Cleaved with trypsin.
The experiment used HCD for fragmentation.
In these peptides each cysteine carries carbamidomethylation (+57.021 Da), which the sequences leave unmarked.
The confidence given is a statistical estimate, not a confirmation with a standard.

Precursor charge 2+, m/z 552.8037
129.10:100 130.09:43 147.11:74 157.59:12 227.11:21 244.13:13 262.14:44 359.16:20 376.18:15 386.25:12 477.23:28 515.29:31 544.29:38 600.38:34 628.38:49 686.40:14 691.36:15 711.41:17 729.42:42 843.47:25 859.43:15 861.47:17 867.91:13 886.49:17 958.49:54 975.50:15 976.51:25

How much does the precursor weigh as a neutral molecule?
1103.593 Da, from (m/z − 1.00728) × 2.

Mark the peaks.
y(1) +K = 147.11 | y(2) +D = 262.14 | y(3) +N = 376.18 | y(4) +T = 477.23 | y(6) +TI = 691.36 | y(8) +GI = 861.47 | b(5) = 515.29 | b(6) +I = 628.38 | b(7) +T = 729.42 | b(8) +N = 843.47 | b(9) +D = 958.49 | y(1)-18 = 129.10 | y(1)-17 = 130.09 | y(3)-17 = 359.16 | b(2)-17 = 227.11 | b(7)-18 = 711.41 | a(6) = 600.38 | p-17^2 = 544.29

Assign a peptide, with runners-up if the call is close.
SRGITITNDK (near certain)

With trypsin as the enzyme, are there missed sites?
1 skipped, after R2.